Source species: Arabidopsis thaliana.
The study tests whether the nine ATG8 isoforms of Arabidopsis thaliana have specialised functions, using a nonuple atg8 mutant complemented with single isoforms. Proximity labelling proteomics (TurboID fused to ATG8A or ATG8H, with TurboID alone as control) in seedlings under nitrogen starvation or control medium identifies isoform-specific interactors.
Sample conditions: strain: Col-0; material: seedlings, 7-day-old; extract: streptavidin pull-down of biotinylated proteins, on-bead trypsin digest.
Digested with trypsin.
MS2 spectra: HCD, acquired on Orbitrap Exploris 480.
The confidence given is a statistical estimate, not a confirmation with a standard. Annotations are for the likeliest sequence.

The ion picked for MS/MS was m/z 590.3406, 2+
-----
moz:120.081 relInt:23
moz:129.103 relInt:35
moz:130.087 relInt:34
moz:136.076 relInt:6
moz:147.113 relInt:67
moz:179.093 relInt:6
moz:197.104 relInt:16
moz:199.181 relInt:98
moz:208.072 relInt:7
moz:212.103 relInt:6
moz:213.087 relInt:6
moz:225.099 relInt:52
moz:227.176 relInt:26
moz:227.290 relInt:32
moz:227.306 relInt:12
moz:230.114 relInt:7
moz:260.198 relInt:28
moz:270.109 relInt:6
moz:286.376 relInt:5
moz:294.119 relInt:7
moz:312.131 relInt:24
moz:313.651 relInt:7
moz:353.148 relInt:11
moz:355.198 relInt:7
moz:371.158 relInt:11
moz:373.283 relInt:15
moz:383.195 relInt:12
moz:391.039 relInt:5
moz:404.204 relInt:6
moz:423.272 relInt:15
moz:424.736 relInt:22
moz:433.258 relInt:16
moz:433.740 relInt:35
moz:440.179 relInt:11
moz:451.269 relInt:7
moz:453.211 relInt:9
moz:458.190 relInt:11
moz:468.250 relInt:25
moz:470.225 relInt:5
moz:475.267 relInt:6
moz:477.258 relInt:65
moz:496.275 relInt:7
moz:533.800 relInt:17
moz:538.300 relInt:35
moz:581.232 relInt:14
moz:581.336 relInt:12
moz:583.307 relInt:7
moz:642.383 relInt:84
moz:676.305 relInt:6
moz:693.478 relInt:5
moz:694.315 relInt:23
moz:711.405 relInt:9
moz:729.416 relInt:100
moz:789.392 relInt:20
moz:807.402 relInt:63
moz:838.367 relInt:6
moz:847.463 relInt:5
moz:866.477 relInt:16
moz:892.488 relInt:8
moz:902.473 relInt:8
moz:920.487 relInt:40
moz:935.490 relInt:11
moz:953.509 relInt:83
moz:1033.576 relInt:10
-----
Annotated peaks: 147.113 (y1+ +K), 260.198 (y2+ +I), 373.283 (y3+ +I), 642.383 (y6+ +PGD), 729.416 (y7+ +S), 866.477 (y8+ +H), 433.740 (y8++), 953.509 (y9+ +S), 477.258 (y9++), 533.800 (y10++ +I), 227.176 (b2+ +LI), 451.269 (b4+ +SH), 538.300 (b5+ +S), 807.402 (b8+ +PGD), 404.204 (b8++), 920.487 (b9+ +I), 1033.576 (b10+ +I), 129.103 (y1-H2O+), 130.087 (y1-NH3+), 711.405 (y7-H2O+), 424.736 (y8-H2O++), 935.490 (y9-H2O+), 468.250 (y9-H2O++), 433.258 (b4-H2O+), 789.392 (b8-H2O+), 902.473 (b9-H2O+), 199.181 (a2+), 423.272 (a4+), 892.488 (a9+), 581.336 (precursor-H2O++), 197.104 (int SH-CO), 225.099 (int SH), 270.109 (int PGD), 294.119 (int SHS-H2O), 312.131 (int SHS), 383.195 (int PGDI), 496.275 (int PGDII)
Proposed peptide: LISHSPGDIIK
Probability: 99%
Modifications: none | Theoretical neutral mass: 1178.6659 Da | Error: +0.6 ppm | Neutral mass: 1178.667 Da | Peptide ends: one end was not made by the enzyme | Stretches of unproven order: P6-D8